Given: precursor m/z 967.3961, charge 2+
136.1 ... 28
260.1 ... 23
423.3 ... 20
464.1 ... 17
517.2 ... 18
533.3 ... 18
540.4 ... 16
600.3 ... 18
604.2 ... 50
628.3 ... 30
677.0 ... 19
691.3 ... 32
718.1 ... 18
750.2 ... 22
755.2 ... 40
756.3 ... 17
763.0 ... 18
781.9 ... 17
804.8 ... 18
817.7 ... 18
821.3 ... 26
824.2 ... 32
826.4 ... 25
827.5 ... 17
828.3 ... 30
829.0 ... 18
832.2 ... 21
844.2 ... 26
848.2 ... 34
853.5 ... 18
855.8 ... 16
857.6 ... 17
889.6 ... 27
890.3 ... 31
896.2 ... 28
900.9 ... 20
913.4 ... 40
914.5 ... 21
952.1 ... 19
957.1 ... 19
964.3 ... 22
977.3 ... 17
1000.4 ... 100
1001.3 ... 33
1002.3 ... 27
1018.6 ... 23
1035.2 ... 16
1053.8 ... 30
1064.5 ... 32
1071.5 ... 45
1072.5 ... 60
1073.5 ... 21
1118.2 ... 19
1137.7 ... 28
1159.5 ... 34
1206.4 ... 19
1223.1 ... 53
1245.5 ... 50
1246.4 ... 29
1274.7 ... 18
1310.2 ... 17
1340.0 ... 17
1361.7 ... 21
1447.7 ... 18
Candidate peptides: none found
Observed mass: 1932.778 Da

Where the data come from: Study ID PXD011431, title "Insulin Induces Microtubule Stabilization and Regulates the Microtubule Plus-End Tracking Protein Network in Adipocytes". Species in the dataset: Rattus norvegicus and Mus musculus. Fragment masses are of low resolution, good to about 0.5 m/z.